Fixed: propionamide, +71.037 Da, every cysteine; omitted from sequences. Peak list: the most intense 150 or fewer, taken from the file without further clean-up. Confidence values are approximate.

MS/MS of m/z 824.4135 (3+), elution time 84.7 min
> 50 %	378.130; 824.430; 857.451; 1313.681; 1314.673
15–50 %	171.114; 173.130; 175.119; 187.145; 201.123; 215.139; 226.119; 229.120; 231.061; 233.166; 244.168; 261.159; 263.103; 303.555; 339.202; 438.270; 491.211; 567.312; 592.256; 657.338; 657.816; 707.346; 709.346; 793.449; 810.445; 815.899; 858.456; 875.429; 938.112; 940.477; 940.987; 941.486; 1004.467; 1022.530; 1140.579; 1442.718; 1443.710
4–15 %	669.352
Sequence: DDFLTPAGLVEPLVEHFGNSWK (highly likely, 90%)
Explained intensity: 44% | Bond coverage: 8 of 21 | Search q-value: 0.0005 | Stretches of unproven order: P6-V10, P12-V14, H16-K22
Explained peaks: 875.429 [y7], 1004.467 [y8], 1313.681 [y11], 657.338 [y11^2], 1442.718 [y12], 940.477 [y17^2], 231.061 [b2], 378.130 [b3], 491.211 [b4], 592.256 [b5], 1140.579 [b11-H2O], 226.119 [int. PAG], 339.202 [int. PAGL], 438.270 [int. PAGLV], 567.312 [int. PAGLVE], 940.987 [y17^2 M+1], 941.486 [y17^2 M+2], 1443.710 [y12 M+1]

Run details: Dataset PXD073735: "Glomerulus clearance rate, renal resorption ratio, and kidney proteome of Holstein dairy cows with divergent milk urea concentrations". This one is from Bos taurus. Peptides were produced with trypsin as the protease. Source instrument: Q Exactive HF.